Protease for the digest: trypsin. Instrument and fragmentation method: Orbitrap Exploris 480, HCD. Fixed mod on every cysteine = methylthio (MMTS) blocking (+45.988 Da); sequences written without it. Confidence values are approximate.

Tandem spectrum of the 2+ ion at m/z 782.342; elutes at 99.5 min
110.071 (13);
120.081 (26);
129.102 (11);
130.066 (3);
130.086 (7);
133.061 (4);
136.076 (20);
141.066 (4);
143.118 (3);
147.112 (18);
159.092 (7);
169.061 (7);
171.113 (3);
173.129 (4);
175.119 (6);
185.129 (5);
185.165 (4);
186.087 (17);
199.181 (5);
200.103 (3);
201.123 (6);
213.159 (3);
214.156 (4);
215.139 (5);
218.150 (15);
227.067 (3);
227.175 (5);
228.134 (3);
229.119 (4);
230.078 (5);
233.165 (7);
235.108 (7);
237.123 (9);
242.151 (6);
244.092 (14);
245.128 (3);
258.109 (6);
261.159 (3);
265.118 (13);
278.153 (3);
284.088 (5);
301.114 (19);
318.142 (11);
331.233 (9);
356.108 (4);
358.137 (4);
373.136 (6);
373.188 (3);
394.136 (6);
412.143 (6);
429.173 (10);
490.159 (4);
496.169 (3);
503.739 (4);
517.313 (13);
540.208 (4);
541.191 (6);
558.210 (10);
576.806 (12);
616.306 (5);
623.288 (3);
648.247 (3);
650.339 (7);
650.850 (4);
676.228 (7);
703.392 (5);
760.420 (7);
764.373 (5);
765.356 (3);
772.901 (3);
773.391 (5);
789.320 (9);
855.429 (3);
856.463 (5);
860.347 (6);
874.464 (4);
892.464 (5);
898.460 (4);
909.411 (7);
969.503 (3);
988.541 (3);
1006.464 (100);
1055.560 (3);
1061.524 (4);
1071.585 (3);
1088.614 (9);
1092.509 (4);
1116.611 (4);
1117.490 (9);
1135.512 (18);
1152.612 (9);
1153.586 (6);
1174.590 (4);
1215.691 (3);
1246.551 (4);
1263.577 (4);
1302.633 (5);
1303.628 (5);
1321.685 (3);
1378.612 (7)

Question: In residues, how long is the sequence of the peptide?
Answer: 13 amino acid residues.

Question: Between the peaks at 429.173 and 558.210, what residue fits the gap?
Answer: The two peaks differ by 129.037; this matches glutamate (E), residue mass 129.043.

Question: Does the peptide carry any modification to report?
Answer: None.

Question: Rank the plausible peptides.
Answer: ANDQEPCGWWLAK
Match probability: 0.99

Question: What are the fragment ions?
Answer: 129.102 y1-H2O; 130.086 y1-NH3; 147.112 y1; 159.092 imm(W); 169.061 b2-NH3; 185.129 internal LA; 186.087 b2; 201.123 y2-NH3; 218.150 y2; 230.078 internal ND; 244.092 internal DQ; 258.109 internal QE; 284.088 b3-NH3; 301.114 b3; 331.233 y3; 358.137 internal NDQ; 373.136 internal DQE; 412.143 b4-NH3; 429.173 b4; 490.159 internal PCGW; 503.739 y8²⁺; 517.313 y4; 540.208 b5-H2O; 541.191 b5-NH3; 558.210 b5; 623.288 y10-H2O²⁺; 703.392 y5; 760.420 y6; 789.320 internal PCGWWL; 909.411 y7; 1006.464 y8; 1117.490 y9-H2O; 1135.512 y9; 1246.551 y10-NH3; 1263.577 y10